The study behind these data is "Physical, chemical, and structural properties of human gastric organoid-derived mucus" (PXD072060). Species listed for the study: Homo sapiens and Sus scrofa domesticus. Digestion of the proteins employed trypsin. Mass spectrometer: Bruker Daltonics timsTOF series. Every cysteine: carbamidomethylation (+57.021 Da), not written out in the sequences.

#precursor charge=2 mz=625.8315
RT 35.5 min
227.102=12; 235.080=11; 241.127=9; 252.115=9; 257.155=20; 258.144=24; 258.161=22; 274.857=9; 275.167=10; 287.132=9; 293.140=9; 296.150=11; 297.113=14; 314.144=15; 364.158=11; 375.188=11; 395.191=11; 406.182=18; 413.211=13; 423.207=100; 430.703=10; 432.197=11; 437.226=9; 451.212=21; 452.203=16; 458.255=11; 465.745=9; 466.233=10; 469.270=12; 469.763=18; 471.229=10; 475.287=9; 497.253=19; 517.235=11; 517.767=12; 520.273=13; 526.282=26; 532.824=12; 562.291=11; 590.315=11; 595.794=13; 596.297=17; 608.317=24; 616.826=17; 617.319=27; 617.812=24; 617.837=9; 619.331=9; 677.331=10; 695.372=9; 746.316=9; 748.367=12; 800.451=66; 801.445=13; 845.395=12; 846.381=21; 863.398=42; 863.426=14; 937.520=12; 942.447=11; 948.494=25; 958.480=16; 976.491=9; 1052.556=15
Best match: AQNHPEVSIQK 90%
PTMs: none
Calculated monoisotopic mass: 1249.6415 Da
Measured neutral mass: 1249.648 Da
Fragment matches: 275.167 y2 +QK, 475.287 y4 +SI, 800.451 y7 +PEV, 937.520 y8 +H, 526.282 y9^2 +N, 590.315 y10^2 +Q, 314.144 b3 +AQN, 451.212 b4 +H, 863.398 b8, 432.197 b8^2, 976.491 b9 +I, 258.144 y2-NH3, 458.255 y4-NH3, 517.767 y9-NH3^2, 845.395 b8-H2O, 846.381 b8-NH3, 423.207 b8-H2O^2, 958.480 b9-H2O, 948.494 a9, 616.826 parent-H2O^2, 617.319 parent-NH3^2, 227.102 int. PE